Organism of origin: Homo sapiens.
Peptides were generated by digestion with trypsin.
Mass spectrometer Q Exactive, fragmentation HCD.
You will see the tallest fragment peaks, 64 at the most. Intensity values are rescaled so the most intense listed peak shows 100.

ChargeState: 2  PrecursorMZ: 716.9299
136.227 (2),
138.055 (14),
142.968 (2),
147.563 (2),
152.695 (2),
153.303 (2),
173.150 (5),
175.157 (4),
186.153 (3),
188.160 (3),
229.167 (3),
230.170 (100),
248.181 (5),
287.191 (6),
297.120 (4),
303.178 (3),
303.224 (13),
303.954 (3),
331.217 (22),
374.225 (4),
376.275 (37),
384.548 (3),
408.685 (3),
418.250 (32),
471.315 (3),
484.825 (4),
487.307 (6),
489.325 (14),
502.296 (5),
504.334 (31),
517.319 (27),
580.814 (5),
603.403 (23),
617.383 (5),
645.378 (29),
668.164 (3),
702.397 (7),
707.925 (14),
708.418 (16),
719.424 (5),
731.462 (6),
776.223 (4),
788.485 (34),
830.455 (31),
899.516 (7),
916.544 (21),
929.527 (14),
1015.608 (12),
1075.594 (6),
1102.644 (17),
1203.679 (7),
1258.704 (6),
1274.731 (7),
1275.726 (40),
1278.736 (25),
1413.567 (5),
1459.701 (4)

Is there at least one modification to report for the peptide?
Yes, as follows: a TMT 6/10/11-plex tag on the N-terminus and a TMT 6/10/11-plex tag on K9.

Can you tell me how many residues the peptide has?
Number of residues: 9.

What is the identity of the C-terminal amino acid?
Residue: lysine (K).

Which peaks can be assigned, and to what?
230.170 intact tag, 303.224 a1, 331.217 b1, 376.275 y1, 418.250 b2, 487.307 y2-NH3, 489.325 a3, 504.334 y2, 517.319 b3, 603.403 y3, 617.383 a4, 645.378 b4, 702.397 b5, 707.925 parent-H2O++, 708.418 parent-NH3++, 731.462 y4, 788.485 y5, 830.455 b6, 899.516 y6-NH3, 916.544 y6, 929.527 b7, 1015.608 y7, 1102.644 y8

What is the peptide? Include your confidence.
[+229.1629]-TSVQGQVQK[+229.1629]
Confidence in the match: almost certain
Other contenders: none close

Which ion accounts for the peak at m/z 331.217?
You are looking at b1 at m/z 331.217, which corresponds to the first residue (T), charge 1+.

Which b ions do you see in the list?
b1, b2, b3, b4, b5, b6 and b7.

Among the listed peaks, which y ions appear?
y1, y2, y3, y4, y5, y6, y7 and y8.